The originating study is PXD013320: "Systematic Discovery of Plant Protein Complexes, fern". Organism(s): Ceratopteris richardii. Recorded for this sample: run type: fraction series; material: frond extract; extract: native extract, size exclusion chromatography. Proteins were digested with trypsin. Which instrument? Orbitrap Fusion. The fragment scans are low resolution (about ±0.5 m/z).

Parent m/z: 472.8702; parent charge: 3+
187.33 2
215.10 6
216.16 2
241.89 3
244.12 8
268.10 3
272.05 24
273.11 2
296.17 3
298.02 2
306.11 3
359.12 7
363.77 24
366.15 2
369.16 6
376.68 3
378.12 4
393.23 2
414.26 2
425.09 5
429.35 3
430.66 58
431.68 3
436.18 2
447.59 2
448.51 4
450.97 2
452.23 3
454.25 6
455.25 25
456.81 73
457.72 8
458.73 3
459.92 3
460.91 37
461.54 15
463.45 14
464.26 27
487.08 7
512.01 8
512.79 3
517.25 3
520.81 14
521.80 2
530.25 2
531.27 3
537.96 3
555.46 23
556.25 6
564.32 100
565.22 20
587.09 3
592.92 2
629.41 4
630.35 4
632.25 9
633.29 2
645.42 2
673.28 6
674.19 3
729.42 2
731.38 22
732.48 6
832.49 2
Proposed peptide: EC[Carbamidomethyl]SQWDELGHR, 99%
PTMs: carbamidomethylation on C2 | Elemental formula: C58H85N19O21S | Precursor error: -0.0 ppm | Explained intensity: 45% | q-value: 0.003 | Neutral mass: 1415.589 Da | Residues whose order the peaks leave open: E1-C2, D6-L8, G9-R11
What each peak is:
y3+ +GHR: 369.16
y6++ +DEL: 363.77
y7++ +W: 456.81
y8++ +Q: 520.81
y9++ +S: 564.32
y4-H2O+: 464.26
y9-H2O++: 555.46
b2-H2O+: 272.05
b3-H2O+: 359.12